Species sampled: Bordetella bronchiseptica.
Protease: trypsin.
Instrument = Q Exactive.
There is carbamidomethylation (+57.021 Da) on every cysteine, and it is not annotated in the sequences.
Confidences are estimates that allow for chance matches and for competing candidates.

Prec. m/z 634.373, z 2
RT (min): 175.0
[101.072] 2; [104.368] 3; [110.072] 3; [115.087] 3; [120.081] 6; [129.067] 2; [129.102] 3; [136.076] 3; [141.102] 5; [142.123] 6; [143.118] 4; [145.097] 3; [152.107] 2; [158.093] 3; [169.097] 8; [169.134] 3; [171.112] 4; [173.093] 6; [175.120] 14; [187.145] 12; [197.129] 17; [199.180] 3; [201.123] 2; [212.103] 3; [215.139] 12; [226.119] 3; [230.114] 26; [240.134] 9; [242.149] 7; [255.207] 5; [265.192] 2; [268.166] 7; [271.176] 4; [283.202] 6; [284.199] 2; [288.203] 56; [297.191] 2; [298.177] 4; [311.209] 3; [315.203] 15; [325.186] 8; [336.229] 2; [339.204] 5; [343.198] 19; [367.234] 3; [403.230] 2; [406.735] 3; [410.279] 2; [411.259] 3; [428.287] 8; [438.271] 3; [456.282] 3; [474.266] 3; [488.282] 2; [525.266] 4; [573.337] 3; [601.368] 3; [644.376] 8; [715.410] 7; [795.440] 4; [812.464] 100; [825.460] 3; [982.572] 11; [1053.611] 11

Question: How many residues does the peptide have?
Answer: It has 13 residues.

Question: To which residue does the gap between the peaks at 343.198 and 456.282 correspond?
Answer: Spacing 113.084 -> leucine or isoleucine (L/I), residue mass 113.084.

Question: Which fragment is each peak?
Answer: y1 (175.120) | y2 (288.203) | y3 (403.230) | y4 (474.266) | y5 (573.337) | y6 (644.376) | y7 (715.410) | y8 (812.464) | y8++ (406.735) | y10 (982.572) | y11 (1053.611) | b2 (215.139) | b4 (343.198) | b5 (456.282) | y1-NH3 (158.093) | y2-NH3 (271.176) | y8-NH3 (795.440) | b2-H2O (197.129) | b3-H2O (268.166) | b4-H2O (325.186) | b5-H2O (438.271) | a2 (187.145) | a4 (315.203) | a5 (428.287) | internal AG-CO (101.072) | internal AG (129.067) | internal PA-CO (141.102) | internal GL-CO (143.118) | internal TA-CO (145.097) | internal PA (169.097) | internal GL (171.112) | internal TA (173.093) | internal TAG-H2O (212.103) | internal TAG (230.114) | internal PAA (240.134) | internal AGL (242.149) | internal AGLP (339.204) | internal PAAVAD (525.266)

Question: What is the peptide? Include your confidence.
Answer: LTAGLPAAVADLR
Estimated confidence: confident, 99%
Other possibilities: nothing close

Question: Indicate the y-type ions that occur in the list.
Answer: y1, y2, y3, y4, y5, y6, y7, y8, y10 and y11.

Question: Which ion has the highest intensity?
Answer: The peak at m/z 812.464 comes from y8, that is, the last 8 residues (PAAVADLR), charge 1+.

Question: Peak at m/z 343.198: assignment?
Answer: Peak at m/z 343.198, assigned b4: the first 4 residues (LTAG), charge 1+.